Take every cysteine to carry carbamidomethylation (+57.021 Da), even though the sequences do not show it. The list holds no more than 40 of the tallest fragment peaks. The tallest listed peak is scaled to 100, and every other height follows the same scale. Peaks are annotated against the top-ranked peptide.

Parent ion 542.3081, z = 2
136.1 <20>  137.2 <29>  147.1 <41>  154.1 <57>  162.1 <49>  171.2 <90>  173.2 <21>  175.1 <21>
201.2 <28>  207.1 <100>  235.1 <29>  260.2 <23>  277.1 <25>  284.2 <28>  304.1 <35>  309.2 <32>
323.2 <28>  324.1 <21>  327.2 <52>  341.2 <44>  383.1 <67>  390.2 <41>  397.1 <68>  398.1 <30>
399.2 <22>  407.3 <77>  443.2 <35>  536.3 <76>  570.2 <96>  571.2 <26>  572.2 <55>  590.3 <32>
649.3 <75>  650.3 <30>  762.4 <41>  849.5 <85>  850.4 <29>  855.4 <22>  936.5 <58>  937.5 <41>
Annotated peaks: 147.1 y1 +K; 260.2 y2 +I; 407.3 y3 +F; 536.3 y4 +E; 649.3 y5 +I; 762.4 y6 +L; 849.5 y7 +S; 936.5 y8 +S; 235.1 b2 +FS; 304.1 b3-H2O; 207.1 a2; 650.3 y5 isotope; 850.4 y7 isotope
Proposed peptide: FSSLIEFIK
Certainty: 99%
PTMs: none
Theoretical neutral mass: 1082.6012 Da
Error: +0.4 ppm
Bond coverage: 8 of 8
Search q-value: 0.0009
Protein match: Nucleoside diphosphate kinase (ndk, Q116S1)
Location: 58-66
Taxon: Trichodesmium erythraeum
Measured neutral mass: 1082.602 Da
Peptide ends: one end was not made by the enzyme
Order taken from the database: none

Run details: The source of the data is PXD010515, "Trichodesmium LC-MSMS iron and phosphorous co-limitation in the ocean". Sample: Trichodesmium erythraeum IMS101. The sample: strain: IMS101. Proteins were subjected to digestion with trypsin. Which instrument? Orbitrap Fusion. Low-resolution MS/MS; allow 0.5 m/z on fragment masses.